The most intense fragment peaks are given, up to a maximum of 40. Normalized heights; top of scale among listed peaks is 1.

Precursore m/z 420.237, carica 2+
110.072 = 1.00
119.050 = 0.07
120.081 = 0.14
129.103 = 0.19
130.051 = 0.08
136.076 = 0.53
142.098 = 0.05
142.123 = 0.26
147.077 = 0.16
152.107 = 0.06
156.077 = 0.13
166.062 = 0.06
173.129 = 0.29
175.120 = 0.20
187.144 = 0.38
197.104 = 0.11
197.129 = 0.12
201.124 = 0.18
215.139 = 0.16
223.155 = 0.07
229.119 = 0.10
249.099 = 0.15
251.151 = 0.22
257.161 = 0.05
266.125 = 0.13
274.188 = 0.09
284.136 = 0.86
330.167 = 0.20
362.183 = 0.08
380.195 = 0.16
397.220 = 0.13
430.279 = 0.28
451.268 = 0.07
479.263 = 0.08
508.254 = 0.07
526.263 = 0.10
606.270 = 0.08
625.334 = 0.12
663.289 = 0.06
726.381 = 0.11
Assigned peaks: 110.072 = imm(H) | 284.136 = y2+ | 187.144 = a2+ | 173.129 = int(TV-CO) | 251.151 = int(IH) | 330.167 = int(TVE) | 201.124 = int(TV) | 380.195 = y3-NH3+ | 215.139 = b2+ | 147.077 = y1+ | 397.220 = y3+ | 266.125 = y2-H2O+ | 625.334 = y5+ | 197.129 = b2-H2O+ | 726.381 = y6+ | 229.119 = int(VE) | 526.263 = y4+ | 130.051 = y1-NH3+ | 479.263 = int(VEIH) | 223.155 = int(IH-CO) | 508.254 = y4-H2O+
Best hit: ITVEIHQ
Match probability: 0.99
Next best: -
Mods: none
Elemental formula: C37H62N10O12
Theoretical neutral mass: 838.4549 Da
Cleavages seen: 6 of 6
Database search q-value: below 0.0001
Protein: Lipoprotein (HMPREF9195_01154, A0AA87NLY6)
Protein positions: 206-212

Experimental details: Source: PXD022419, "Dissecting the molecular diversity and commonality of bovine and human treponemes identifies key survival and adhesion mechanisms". Sample conditions: material: cell pellet. Digestion: trypsin. Recorded on Q Exactive.